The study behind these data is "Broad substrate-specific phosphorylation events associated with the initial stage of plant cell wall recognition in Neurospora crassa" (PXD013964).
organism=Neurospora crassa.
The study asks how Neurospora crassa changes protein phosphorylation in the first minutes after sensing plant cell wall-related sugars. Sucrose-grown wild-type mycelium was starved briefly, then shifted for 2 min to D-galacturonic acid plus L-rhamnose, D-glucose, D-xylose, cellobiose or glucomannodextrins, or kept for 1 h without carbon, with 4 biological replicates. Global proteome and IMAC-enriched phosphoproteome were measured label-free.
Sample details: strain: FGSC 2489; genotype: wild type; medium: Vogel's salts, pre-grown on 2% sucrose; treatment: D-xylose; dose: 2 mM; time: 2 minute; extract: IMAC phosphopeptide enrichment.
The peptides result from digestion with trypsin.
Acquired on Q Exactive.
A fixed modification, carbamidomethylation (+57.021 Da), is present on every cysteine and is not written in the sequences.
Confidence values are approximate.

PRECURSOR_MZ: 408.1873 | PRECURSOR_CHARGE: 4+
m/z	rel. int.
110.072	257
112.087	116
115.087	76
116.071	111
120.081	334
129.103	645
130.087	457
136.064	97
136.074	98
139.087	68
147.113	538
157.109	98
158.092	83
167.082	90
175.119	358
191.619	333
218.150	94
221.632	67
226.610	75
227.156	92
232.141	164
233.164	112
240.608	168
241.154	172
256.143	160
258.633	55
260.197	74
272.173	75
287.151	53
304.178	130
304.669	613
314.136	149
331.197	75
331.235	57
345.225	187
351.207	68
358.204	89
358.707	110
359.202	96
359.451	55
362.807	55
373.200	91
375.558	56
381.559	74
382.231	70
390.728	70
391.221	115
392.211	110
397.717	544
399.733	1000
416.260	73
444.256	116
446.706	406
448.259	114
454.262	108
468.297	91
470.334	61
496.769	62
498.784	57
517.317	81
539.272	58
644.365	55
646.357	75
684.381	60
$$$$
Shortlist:
1. FRS[+79.9663]PS[+79.9663]PPTRPTAR | 99%
Modifications: phosphorylation on S3 and phosphorylation on S5
Calculated mass: 1628.7226 Da
Mass error: -1.5 ppm
Bonds covered: 6 of 12
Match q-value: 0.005
Protein match: DUF8035 domain-containing protein (NCU05527, Q7S6R3)
Position in protein: 148-160
Protein's organism: Neurospora crassa
Neutral mass: 1628.720 Da
Fragment assignments:
ion	m/z
imm R-NH3	112.09
imm F	120.08
y1-H2O	157.11
y1-NH3	158.09
y1	175.12
b2-NH3	287.15
b2	304.18
y6++	351.21
b3-H3PO4	373.20
y7-H2O++	390.73
y7-NH3++	391.22
y7++	399.73
y4	444.26
y8++	448.26
y6-NH3	684.38